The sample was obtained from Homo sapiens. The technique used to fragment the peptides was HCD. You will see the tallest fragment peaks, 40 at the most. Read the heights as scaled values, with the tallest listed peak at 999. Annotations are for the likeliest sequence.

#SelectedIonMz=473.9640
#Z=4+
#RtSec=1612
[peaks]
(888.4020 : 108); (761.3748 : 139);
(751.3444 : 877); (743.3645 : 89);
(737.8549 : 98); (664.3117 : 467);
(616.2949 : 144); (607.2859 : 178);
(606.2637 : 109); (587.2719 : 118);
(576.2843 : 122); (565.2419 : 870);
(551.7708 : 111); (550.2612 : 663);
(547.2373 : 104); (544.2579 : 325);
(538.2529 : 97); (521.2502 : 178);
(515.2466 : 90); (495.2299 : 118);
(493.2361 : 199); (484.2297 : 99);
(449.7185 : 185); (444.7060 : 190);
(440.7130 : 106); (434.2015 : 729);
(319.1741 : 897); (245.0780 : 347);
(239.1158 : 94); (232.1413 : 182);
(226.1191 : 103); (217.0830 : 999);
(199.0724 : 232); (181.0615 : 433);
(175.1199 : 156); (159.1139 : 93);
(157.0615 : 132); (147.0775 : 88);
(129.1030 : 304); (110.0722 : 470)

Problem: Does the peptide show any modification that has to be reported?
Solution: Modifications to report: none.

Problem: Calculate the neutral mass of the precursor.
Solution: It comes to 1891.827 Da, via (m/z − 1.00728) × 4.

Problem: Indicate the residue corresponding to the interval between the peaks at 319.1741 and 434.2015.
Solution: The gap is 115.0274, which matches aspartate (D), residue mass 115.0269.

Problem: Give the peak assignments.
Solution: 217.0830 = a2, 319.1741 = y3, 751.3444 = y7, 565.2419 = y5, 434.2015 = y4, 550.2612 = y15(3+), 110.0722 = imm(H), 664.3117 = y6, 245.0780 = b2, 444.7060 = y8(2+), 232.1413 = y2, 521.2502 = y14(3+), 607.2859 = y11-18(2+), 175.1199 = y1, 616.2949 = y11(2+), 495.2299 = y9(2+), 551.7708 = y10(2+), 606.2637 = b11-18(2+), 888.4020 = y8, 547.2373 = y5-18, 737.8549 = y13(2+), 239.1158 = internal-TH

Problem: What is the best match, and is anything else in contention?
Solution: {"DESSDKEITHSVMDSGR": "99%"}